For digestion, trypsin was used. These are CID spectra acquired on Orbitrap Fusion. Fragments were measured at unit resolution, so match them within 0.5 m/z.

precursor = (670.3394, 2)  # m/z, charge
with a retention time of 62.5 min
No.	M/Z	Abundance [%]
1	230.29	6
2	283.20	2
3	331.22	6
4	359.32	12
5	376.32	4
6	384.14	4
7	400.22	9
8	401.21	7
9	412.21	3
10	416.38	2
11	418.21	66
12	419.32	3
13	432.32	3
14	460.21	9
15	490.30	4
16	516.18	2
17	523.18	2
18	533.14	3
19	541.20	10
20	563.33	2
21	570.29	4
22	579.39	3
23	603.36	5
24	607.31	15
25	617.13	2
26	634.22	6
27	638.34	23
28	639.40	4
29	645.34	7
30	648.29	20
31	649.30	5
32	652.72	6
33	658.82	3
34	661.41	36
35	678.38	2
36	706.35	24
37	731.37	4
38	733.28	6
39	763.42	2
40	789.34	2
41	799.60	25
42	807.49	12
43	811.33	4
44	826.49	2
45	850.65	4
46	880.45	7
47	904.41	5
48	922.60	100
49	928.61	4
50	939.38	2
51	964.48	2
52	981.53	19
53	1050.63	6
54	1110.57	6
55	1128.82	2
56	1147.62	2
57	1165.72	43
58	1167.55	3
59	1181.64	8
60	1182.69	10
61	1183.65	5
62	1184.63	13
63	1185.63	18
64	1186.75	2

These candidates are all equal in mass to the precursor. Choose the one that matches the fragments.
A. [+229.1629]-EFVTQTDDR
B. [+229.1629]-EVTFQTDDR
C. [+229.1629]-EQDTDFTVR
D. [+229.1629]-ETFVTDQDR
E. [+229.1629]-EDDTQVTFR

It's D: [+229.1629]-ETFVTDQDR. Matched ions (b and y): 6 for A, 6 for B, 3 for C, 14 for D and 4 for E.

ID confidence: very strong
What each peak is: a1 = 331.22, b1 = 359.32, y3-H2O = 400.22, y3 = 418.21, y3 iso1 = 419.32, a2 = 432.32, b2 = 460.21, y4-NH3 = 516.18, y4 = 533.14, a3 = 579.39, b3 = 607.31, y5 = 634.22, prec-H2O 2+ = 661.41, b4 = 706.35, y6 = 733.28, b5-H2O = 789.34, b5 = 807.49, y7 = 880.45, b6-H2O = 904.41, b6 = 922.60, y8-NH3 = 964.48, y8 = 981.53, b7 = 1050.63, b8-H2O = 1147.62, b8 = 1165.72